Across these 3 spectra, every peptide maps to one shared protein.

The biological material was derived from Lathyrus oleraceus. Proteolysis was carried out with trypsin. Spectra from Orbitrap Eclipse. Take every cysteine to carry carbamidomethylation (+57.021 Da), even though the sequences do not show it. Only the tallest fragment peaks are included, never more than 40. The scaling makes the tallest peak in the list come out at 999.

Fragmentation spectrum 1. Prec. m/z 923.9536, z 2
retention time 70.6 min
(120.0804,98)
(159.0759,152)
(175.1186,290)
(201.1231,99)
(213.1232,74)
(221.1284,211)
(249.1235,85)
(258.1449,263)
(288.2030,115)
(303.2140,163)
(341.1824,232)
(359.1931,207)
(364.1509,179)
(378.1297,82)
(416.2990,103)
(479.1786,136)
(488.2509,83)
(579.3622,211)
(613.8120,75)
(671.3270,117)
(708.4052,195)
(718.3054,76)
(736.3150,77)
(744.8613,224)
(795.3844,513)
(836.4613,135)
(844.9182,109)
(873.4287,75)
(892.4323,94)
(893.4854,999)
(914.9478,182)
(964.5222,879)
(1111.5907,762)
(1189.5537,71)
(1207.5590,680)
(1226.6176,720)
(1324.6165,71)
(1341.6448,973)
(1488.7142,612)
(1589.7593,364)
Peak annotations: 175.1186 y1+ +R, 303.2140 y2+ +K, 416.2990 y3+ +I, 579.3622 y4+ +Y, 708.4052 y5+ +E, 836.4613 y6+ +Q, 893.4854 y7+ +G, 964.5222 y8+ +A, 1111.5907 y9+ +F, 1226.6176 y10+ +D, 613.8120 y10++, 1341.6448 y11+ +D, 671.3270 y11++, 1488.7142 y12+ +F, 744.8613 y12++, 1589.7593 y13+ +T, 795.3844 y13++, 844.9182 y14++ +V, 873.4287 y15++ +G, 159.0759 b2+ +TG, 258.1449 b3+ +V, 359.1931 b4+ +T, 736.3150 b7+ +FDD, 1324.6165 y11-NH3+, 341.1824 b4-H2O+, 488.2509 b5-H2O+, 718.3054 b7-H2O+, 914.9478 p-H2O++, 201.1231 int VT, 221.1284 int TF-CO, 249.1235 int TF, 364.1509 int TFD, 378.1297 int FDD, 479.1786 int TFDD, 120.0804 immonium F
Top candidate: TGVTFDDFAGQEYIKR
Match confidence: firm

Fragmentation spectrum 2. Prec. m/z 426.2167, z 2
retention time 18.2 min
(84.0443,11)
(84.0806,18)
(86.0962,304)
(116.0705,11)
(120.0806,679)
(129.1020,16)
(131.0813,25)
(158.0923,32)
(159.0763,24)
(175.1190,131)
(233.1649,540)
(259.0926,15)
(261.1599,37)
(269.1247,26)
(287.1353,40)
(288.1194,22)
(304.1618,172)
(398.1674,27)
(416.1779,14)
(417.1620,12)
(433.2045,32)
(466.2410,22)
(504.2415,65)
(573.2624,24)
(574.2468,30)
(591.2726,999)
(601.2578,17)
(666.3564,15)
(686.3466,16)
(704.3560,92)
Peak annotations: 175.1190 y1+ +R, 304.1618 y2+ +E, 433.2045 y3+ +E, 504.2415 y4+ +A, 591.2726 y5+ +S, 704.3560 y6+ +I, 261.1599 b2+ +FI, 158.0923 y1-NH3+, 287.1353 y2-NH3+, 416.1779 y3-NH3+, 573.2624 y5-H2O+, 574.2468 y5-NH3+, 686.3466 y6-H2O+, 233.1649 a2+, 131.0813 int SA-CO, 159.0763 int SA, 259.0926 int EE, 288.1194 int SAE, 417.1620 int SAEE, 84.0443 immonium E-H2O, 86.0962 immonium L/I, 120.0806 immonium F
Top candidate: FISAEER
Match confidence: firm

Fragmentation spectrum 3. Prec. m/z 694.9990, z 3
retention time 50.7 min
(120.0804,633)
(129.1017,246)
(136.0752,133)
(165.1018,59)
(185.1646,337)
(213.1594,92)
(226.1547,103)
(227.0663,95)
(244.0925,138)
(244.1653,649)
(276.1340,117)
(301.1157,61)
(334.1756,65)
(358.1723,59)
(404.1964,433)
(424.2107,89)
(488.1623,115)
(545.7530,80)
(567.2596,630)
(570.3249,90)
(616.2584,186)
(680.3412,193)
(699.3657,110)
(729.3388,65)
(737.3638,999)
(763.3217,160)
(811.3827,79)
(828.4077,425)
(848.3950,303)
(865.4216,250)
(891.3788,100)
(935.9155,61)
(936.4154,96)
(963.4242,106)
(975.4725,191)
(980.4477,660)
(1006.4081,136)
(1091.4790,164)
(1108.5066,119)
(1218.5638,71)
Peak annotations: 244.1653 y2+ +PK, 404.1964 y3+ +C, 567.2596 y4+ +Y, 680.3412 y5+ +I, 737.3638 y6+ +G, 865.4216 y7+ +Q, 980.4477 y8+ +D, 1108.5066 y9+ +Q, 935.9155 y15++, 213.1594 b2+ +VL, 570.3249 b5+ +KND, 699.3657 b6+ +E, 828.4077 b7+ +E, 975.4725 b8+ +F, 1218.5638 b10+ +QD, 129.1017 y1-H2O+, 226.1547 y2-H2O+, 848.3950 y7-NH3+, 963.4242 y8-NH3+, 1091.4790 y9-NH3+, 545.7530 y9-H2O++, 811.3827 b7-NH3+, 185.1646 a2+, 244.0925 int QD, 276.1340 int FQ, 301.1157 int DQG, 334.1756 int GIY, 358.1723 int KND, 488.1623 int NDEE, 120.0804 immonium F, 136.0752 immonium Y, 936.4154 y15++ iso1
Top candidate: VLKNDEEFQDQGIYCPK
Match confidence: firm

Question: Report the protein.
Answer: Inactive ATP-dependent zinc metalloprotease FTSHI 4 (KIW84_051984, A0A9D4WMH4, Pisum sativum).

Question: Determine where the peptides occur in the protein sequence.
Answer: FISAEER (291-297), TGVTFDDFAGQEYIKR (298-313), VLKNDEEFQDQGIYCPK (321-337).

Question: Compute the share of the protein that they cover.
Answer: 40 of the 842 residues, or 5%.